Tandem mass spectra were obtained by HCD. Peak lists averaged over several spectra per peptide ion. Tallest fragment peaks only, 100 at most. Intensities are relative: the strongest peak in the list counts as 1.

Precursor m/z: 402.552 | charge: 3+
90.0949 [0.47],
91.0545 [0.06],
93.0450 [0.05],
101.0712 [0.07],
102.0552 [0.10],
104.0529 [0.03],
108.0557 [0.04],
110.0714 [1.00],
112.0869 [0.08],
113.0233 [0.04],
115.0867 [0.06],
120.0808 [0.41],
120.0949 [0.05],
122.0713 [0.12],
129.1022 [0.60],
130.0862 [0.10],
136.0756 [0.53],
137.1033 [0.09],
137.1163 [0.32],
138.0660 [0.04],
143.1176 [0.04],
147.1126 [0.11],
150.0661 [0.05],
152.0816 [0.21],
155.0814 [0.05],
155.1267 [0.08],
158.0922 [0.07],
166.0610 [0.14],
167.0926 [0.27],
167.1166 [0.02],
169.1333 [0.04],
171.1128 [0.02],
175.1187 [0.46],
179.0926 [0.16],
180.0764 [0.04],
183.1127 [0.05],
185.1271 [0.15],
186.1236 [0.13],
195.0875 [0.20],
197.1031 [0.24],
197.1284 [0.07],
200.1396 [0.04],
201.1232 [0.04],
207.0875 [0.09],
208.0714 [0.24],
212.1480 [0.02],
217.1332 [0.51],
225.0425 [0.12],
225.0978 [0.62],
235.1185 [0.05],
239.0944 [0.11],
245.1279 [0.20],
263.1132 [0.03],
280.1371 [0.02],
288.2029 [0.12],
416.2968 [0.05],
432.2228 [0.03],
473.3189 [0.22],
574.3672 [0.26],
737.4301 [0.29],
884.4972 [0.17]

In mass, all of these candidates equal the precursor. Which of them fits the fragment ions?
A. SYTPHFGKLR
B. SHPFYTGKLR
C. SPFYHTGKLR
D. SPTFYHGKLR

The answer is SHPFYTGKLR, option B.

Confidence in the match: near certain, 99%
Peak labels: imm H (110.0714), b(2)+ (225.0978), imm Y (136.0756), int. PF-CO (217.1332), y(1)+ (175.1187), imm F (120.0808), y(6)+ (737.4301), y(5)+ (574.3672), a(2)+ (197.1031), y(4)+ (473.3189), int. PF (245.1279), y(7)+ (884.4972), int. GK (186.1236), y(2)+ (288.2029), b(2)-H2O+ (207.0875), imm R-NH3 (112.0869), y(1)-NH3+ (158.0922), int. HP (235.1185), y(3)+ (416.2968), y(3)-NH3++ (200.1396)